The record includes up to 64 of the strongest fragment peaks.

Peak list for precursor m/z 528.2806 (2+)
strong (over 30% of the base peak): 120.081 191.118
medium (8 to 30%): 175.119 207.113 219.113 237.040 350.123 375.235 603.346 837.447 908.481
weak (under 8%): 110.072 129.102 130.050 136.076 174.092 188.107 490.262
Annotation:
ion	m/z
F immonium	120.081
y1	175.119
a2	191.118
b2	219.113
y3	375.235
y4	490.262
y5	603.346
y7	837.447
y8	908.481
Suggested sequence: FASFIDTVR
How sure: secure
Modified residues: none; Elemental formula: C49H74N12O14; Precursor mass error: +1.8 ppm; Intensity explained: 75%; Backbone bonds with an ion: 6 of 8; Organism: Rattus norvegicus; Measured neutral mass: 1054.547 Da; Order not shown by the fragments: S3-F4, T7-V8

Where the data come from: The sample was taken from Rattus norvegicus. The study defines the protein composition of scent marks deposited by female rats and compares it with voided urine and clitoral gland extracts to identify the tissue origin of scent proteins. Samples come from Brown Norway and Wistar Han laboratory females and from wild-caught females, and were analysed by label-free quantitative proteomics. Experimental condition: method: nanoLC-MS/MS, data-dependent acquisition, label-free. Digestion of the proteins employed trypsin.